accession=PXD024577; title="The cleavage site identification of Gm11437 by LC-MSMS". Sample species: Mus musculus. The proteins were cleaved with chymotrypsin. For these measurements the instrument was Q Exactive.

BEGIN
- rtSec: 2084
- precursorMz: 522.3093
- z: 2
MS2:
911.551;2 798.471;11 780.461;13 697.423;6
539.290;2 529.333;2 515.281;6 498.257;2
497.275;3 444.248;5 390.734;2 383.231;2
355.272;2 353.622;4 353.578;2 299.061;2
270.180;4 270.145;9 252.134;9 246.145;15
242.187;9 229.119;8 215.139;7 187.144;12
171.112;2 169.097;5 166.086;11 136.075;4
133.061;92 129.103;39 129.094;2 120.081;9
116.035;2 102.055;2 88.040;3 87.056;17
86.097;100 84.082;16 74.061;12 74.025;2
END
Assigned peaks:
Imm-L/I	86.097
y1	133.061
Imm-N	87.056
Imm-K-NH3	84.082
y2	246.145
b8-H2O	780.461
int TL-CO	187.144
Imm-T	74.061
b8	798.471
int PAT	270.145
b2	242.187
int PAT-H2O	252.134
y2-NH3	229.119
int TL	215.139
b7	697.423
y5	515.281
int PA	169.097
y5-H2O	497.275
int PATL	383.231
b5	529.333
b8-H2O^2+	390.734
b9	911.551
b3	355.272
y1-NH3	116.035
y5-NH3	498.257
Rank 1: IKLSSPATLN, confident, 99%
PTMs: none
Precursor error: +1.7 ppm
Share of listed intensity explained: 80%
From protein: Trypsin (P00761)
Location: 96-105
Taxon: Sus scrofa
Precursor neutral mass: 1042.604 Da
Termini: one end was not made by the enzyme